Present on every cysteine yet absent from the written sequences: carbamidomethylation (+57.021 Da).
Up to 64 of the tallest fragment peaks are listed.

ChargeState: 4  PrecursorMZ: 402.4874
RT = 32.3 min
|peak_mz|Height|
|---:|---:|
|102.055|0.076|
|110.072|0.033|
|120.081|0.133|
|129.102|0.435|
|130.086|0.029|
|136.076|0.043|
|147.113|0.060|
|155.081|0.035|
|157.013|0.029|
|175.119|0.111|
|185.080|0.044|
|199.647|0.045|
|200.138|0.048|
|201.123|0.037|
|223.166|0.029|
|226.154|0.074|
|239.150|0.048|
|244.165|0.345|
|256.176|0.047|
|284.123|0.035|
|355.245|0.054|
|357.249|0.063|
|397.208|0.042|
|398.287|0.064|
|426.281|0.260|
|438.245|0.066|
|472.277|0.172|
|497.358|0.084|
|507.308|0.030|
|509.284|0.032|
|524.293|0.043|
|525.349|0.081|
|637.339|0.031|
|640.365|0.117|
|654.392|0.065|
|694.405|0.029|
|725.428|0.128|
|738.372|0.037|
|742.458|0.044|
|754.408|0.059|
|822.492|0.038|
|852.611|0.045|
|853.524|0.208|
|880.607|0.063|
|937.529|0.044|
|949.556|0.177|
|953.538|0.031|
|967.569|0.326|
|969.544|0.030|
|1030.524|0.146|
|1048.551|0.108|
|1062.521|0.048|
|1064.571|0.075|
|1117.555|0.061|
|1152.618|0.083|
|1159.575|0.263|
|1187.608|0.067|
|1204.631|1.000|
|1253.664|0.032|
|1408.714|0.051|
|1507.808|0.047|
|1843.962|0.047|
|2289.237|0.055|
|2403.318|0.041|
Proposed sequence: VRVAVEAKNPADLPK (0.99)
Calculated mass: 1605.9202 Da; Explained intensity: 52%; Bond coverage: 12 of 14; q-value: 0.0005; From protein: Elongation factor 2 (Eef2, P58252); Protein's organism: Mus musculus; Observed mass: 1605.920 Da; Order taken from the database: V1-R2, P10-A11
Identified fragments:
| m/z | ion |
|---|---|
| 129.102 | y1-H2O |
| 244.165 | y2 |
| 967.569 | b9 |
| 426.281 | b4 |
| 853.524 | b8 |
| 949.556 | b9-H2O |
| 472.277 | y4 |
| 120.081 | b2-NH3^2 |
| 725.428 | b7 |
| 640.365 | y6 |
| 497.358 | a5 |
| 525.349 | b5 |
| 102.055 | imm. E |
| 1064.571 | y10-H2O |
| 226.154 | y2-H2O |
| 654.392 | b6 |
| 398.287 | a4 |
| 357.249 | y3 |
| 147.113 | y1 |
| 754.408 | y7 |
| 355.245 | b3 |
| 239.150 | b2-NH3 |
| 256.176 | b2 |
| 397.208 | PADL internal |
| 284.123 | PAD internal |
| 953.538 | y9 |
| 130.086 | y1-NH3 |

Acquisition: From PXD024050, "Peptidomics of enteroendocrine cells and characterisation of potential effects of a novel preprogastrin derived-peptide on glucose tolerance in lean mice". In terms of species, the sample is from Mus musculus. The peptides were measured without protease digestion. The spectra were recorded on Q Exactive.